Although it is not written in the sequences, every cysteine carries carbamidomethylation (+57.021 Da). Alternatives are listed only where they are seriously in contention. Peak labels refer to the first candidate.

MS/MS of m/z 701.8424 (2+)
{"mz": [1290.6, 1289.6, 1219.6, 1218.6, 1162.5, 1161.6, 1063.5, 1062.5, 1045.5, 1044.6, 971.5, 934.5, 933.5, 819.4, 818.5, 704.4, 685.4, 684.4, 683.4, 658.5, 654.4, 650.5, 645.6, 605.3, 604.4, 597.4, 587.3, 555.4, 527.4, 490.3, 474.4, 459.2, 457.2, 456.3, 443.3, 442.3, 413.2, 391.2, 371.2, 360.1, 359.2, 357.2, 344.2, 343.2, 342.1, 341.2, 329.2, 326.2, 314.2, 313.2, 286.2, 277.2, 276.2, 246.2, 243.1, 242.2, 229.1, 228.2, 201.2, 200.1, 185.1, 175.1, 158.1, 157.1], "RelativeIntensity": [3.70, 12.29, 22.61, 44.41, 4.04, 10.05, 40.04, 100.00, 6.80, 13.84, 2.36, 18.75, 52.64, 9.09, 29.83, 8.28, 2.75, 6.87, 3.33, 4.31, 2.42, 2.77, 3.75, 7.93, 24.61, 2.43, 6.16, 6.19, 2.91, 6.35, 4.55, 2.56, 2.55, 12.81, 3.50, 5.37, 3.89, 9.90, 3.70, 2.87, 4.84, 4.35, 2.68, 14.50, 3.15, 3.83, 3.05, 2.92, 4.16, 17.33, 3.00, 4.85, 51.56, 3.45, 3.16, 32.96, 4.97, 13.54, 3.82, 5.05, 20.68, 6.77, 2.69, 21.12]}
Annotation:
a2 or y1-18 157.1
y1 175.1
b2 185.1
b3 242.2
y2 276.2
a4 313.2
b4 341.2
y6-18^2 343.2
y3 391.2
a5 442.3
y4 490.3
y5-17 587.3
y5 604.4
y5 isotope 605.3
b7-17 683.4
y7 818.5
y7 isotope 819.4
y8 933.5
y8 isotope 934.5
y9-18 1044.6
y9 1062.5
y9 isotope 1063.5
y10 1161.6
y10 isotope 1162.5
y11 1218.6
y11 isotope 1219.6
y12 1289.6
y12 isotope 1290.6
Best hit: LAGVEDDVNVDTR
Certainty: secure, 99%
Modified residues: none
Calculated mass: 1401.6736 Da
Error: -2.4 ppm
Share of listed intensity explained: 79%
Precursor neutral mass: 1401.670 Da
Stretches of unproven order: D7-V8

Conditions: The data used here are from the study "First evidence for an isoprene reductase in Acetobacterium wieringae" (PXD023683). The sample: organism: enrichment culture (Acetobacterium wieringae and Comamonas sp.); material: cells; medium: H2/bicarbonate minimal medium; treatment: isoprene; time: 10 days. Cleaved with trypsin. MS/MS on Orbitrap Fusion Lumos, fragmentation by HCD. The fragment scans are low resolution (about ±0.5 m/z).